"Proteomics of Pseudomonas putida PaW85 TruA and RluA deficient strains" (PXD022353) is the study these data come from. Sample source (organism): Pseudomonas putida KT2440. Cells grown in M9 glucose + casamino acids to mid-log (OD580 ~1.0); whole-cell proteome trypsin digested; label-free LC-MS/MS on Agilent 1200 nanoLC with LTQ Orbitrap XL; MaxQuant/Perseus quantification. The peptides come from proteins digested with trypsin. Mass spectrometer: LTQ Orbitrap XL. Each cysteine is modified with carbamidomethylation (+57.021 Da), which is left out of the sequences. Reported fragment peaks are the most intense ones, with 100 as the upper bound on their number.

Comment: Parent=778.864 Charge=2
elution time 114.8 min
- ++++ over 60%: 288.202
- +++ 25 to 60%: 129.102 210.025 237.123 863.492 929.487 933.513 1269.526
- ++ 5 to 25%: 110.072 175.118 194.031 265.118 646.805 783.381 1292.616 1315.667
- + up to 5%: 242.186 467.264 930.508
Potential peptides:
1. TYEDDPSKFADLR	90%
PTMs: none; Theoretical neutral mass: 1555.7155 Da; Backbone bonds with an ion: 4 of 12; Protein: Periplasmic cystine-binding protein (fliY, Q88RA6); Residues: 174-186; Measured neutral mass: 1555.713 Da
Ions assigned:
- 175.118: y1
- 237.123: a2
- 265.118: b2
- 288.202: y2
- 467.264: y8^2
- 646.805: y11^2
- 933.513: y8
- 1269.526: b11
- 1292.616: y11